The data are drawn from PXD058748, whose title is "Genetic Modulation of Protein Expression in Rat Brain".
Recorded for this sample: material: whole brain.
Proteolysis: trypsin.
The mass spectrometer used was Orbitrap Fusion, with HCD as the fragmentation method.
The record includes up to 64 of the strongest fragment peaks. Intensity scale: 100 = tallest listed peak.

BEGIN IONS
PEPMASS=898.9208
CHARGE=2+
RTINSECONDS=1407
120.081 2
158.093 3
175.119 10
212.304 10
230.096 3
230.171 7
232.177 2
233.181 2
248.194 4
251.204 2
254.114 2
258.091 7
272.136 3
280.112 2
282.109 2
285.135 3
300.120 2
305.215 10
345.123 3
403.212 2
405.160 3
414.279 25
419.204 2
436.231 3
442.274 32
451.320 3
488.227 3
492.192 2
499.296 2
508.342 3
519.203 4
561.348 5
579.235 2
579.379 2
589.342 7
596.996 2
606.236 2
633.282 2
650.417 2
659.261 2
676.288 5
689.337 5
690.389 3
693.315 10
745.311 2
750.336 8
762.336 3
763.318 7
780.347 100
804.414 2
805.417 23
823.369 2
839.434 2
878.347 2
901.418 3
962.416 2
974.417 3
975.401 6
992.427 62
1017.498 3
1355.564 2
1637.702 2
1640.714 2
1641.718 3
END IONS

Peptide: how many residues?
Peptide length = 12 residues.

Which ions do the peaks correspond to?
  120.081 imm F
  158.093 y1-NH3+
  175.119 y1+
  230.096 int(PC[Carbamidomethyl]-CO)
  258.091 int(PC[Carbamidomethyl])
  272.136 y2-NH3+
  282.109 int(PDS-H2O)
  300.120 int(PDS)
  305.215 intact tag
  345.123 int(SPC[Carbamidomethyl])
  405.160 int(PC[Carbamidomethyl]F)
  414.279 a1+
  419.204 y3-NH3+
  436.231 y3+
  442.274 b1+
  492.192 int(SPC[Carbamidomethyl]F)
  519.203 int(PC[Carbamidomethyl]FN)
  561.348 a2+
  579.235 y4-NH3+
  589.342 b2+
  676.288 y5-NH3+
  690.389 b3+
  693.315 y5+
  762.336 y6-H2O+
  763.318 y6-NH3+
  780.347 y6+
  805.417 b4+
  878.347 y7-NH3+
  974.417 y8-H2O+
  975.401 y8-NH3+
  992.427 y8+
  1017.498 b6+
  1355.564 y11+

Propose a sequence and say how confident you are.
1. [TMTpro]-HFTDPDSPC[Carbamidomethyl]FNR 99%

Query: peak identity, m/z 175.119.
At m/z 175.119 the ion is y1+, which denotes the last residue (R), charge 1+.

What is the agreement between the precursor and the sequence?
The mass error is -0.1 ppm, as the calculated m/z is 898.9209.